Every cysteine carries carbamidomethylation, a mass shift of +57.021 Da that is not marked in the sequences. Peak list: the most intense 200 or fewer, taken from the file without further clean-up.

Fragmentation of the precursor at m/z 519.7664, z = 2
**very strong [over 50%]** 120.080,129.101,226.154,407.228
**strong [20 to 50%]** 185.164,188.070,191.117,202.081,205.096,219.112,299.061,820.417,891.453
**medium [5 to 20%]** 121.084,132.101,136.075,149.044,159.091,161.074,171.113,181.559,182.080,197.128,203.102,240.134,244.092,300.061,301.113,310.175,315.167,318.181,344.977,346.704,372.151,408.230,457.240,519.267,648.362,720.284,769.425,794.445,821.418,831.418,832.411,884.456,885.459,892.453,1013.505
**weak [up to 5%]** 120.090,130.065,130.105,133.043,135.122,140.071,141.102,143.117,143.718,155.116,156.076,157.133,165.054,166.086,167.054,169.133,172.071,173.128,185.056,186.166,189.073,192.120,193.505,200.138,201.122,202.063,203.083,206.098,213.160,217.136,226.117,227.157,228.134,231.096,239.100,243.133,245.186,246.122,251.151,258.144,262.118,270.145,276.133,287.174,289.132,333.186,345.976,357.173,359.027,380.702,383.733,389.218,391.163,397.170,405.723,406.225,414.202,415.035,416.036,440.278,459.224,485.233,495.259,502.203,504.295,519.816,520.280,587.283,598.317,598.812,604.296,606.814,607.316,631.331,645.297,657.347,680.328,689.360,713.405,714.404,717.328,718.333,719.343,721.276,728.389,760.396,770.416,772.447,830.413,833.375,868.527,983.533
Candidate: FAGDQIPKY - 0.99
Molecular formula: C49H71N11O14
Calculated monoisotopic mass: 1037.5182 Da
Error: +0.0 ppm
Neutral mass: 1037.518 Da
Termini: one end was not made by the enzyme
Stretches of unproven order: Q5-I6
Identified fragments:
  120.08 imm F
  407.23 y3
  191.12 a2
  820.42 y7
  219.11 b2
  891.45 y8
  301.11 int. GDQ
  408.23 y3 iso1
  244.09 int. AGD
  821.42 y7 iso1
  310.18 y2
  182.08 y1
  136.08 imm Y
  892.45 y8 iso1
  372.15 int. AGDQ
  648.36 y5
  121.08 imm F iso1
  391.16 b4
  389.22 y3-H2O
  276.13 b3
  192.12 a2 iso1
  357.17 int. DQI

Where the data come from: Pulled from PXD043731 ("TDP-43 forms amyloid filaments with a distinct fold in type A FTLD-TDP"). Source species: Homo sapiens. Protease used: chymotrypsin. Tandem mass spectra were obtained on Orbitrap Eclipse by means of HCD fragmentation.